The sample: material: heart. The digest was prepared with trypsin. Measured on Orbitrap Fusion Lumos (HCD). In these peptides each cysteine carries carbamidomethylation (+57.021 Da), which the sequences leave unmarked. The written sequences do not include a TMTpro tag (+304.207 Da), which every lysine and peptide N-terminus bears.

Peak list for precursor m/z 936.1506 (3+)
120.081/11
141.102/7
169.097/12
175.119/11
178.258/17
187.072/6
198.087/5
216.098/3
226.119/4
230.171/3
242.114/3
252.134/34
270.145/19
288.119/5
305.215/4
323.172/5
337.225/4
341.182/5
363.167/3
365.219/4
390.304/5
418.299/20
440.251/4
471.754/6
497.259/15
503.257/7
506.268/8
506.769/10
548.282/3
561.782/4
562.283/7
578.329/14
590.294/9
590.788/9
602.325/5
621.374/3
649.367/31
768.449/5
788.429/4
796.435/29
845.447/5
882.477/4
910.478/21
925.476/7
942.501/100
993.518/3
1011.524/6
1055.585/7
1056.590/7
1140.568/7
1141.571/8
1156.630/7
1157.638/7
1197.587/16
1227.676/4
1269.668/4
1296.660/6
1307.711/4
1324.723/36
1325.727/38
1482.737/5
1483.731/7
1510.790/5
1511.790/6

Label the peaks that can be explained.
y_9 942.501
y_13 13C 1325.727
y_13 1324.723
y_4²⁺ 252.134
b_3 649.367
b_4 796.435
b_5 910.478
b_1 418.299
internal-PAT 270.145
b_8 1197.587
b_2 578.329
internal-PA 169.097
y_1 175.119
F immonium 120.081
b_7 13C 1141.571
y_10 13C 1056.590
y_11 13C 1157.638
internal-PA-CO 141.102
b_7 1140.568
y_4 503.257
y_9-NH3 925.476
y_10 1055.585
y_11 1156.630
b_6 1011.524
internal-EG 187.072
b_9 1296.660
y_9²⁺ 471.754
y_15 13C 1511.790
y_5 602.325
a_1 390.304
y_8 845.447
internal-NT-H2O 198.087
internal-PGSV 341.182
y_15 1510.790
internal-TEG 288.119
y_7 788.429
internal-PGSVV 440.251
whole tag 305.215
y_12 1227.676
a_5 882.477
a_3 621.374
b_6-H2O 993.518
internal-NT 216.098
internal-FNT 363.167
internal-PGS 242.114

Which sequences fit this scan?
- ICAFNTEGVGEPATIPGSVVAQER	0.99

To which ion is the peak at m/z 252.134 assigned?
It is y_4²⁺ at m/z 252.134: the last 4 residues (AQER), charge 2+.

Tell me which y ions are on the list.
y1, y4, y5, y7, y8, y9, y10, y11, y12, y13 and y15.

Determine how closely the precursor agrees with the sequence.
From the calculated m/z, 936.1503, an error of +0.3 ppm follows.